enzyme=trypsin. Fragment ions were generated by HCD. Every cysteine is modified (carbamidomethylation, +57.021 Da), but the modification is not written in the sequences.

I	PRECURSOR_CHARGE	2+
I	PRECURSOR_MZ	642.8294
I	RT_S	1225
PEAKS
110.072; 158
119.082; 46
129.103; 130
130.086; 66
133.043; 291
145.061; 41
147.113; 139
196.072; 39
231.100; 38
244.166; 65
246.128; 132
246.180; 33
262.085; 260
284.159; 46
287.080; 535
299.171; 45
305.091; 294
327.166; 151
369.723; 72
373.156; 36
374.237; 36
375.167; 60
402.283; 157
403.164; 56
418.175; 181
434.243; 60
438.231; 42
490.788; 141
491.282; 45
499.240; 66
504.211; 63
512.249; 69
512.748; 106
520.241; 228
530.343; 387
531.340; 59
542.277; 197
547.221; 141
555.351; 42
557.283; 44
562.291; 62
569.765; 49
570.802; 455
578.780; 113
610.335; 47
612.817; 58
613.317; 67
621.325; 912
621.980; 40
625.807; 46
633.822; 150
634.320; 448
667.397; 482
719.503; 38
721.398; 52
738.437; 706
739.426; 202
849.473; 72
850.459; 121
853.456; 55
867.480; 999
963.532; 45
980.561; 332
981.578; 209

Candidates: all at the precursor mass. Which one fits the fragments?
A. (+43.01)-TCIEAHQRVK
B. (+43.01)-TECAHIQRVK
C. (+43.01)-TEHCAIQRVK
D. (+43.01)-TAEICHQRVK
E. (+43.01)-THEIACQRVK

Option A. Matched fragment ions of the b and y series: 18 for A, 8 for B, 8 for C, 9 for D and 8 for E.

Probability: 99%
Fragment annotation: 110.07 imm. H, 129.10 y1-H2O+, 130.09 y1-NH3+, 133.04 imm. C(cam), 145.06 b1+, 147.11 y1+, 246.18 y2+, 287.08 b2-H2O+, 305.09 b2+, 369.72 y6++, 402.28 y3+, 403.16 int. CIE, 418.18 b3+, 434.24 y7++, 490.79 y8++, 520.24 b8++, 530.34 y4+, 547.22 b4+, 562.29 y9-NH3++, 569.77 b9++, 570.80 y9++, 633.82 precursor-H2O++, 634.32 precursor-NH3++, 667.40 y5+, 721.40 y6-NH3+, 738.44 y6+, 849.47 y7-H2O+, 850.46 y7-NH3+, 867.48 y7+, 963.53 y8-NH3+, 980.56 y8+